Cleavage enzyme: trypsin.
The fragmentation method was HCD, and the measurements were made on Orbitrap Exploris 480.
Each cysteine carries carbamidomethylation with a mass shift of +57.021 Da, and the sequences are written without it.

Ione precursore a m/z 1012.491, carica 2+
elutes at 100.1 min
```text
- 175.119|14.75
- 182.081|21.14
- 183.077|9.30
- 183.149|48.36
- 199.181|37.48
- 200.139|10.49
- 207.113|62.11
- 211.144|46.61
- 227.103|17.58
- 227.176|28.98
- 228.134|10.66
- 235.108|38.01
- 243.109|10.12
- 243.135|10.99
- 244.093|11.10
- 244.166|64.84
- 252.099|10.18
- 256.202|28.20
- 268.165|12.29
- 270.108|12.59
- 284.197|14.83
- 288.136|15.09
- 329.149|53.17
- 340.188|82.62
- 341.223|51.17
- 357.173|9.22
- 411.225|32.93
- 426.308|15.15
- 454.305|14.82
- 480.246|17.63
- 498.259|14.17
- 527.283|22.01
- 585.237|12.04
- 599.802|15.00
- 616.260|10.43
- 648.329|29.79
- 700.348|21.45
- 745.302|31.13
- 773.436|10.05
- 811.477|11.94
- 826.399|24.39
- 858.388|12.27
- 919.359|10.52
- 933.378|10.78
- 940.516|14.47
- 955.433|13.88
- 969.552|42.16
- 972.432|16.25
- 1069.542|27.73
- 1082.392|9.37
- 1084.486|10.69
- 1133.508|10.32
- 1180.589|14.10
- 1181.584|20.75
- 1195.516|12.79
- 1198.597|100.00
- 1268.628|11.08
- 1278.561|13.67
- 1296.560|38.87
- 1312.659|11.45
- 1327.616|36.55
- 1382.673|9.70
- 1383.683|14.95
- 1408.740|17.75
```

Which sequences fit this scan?
LLNIKNDEEEPLEASFY
Confidence: probable

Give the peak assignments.
182.081: y1 | 199.181: a2 | 227.176: b2 | 329.149: y2 | 340.188: internal EPL | 341.223: b3 | 411.225: internal PLEA | 426.308: a4 | 454.305: b4 | 498.259: internal PLEAS | 599.802: b10^2 | 616.260: y5 | 648.329: b11^2 | 811.477: b7 | 826.399: y7 | 940.516: b8 | 955.433: y8 | 1069.542: b9 | 1084.486: y9 | 1180.589: b10-H2O | 1181.584: b10-NH3 | 1195.516: y10-H2O | 1198.597: b10 | 1408.740: b12

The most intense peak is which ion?
What appears at m/z 1198.597 is b10, namely the first 10 residues (LLNIKNDEEE), charge 1+.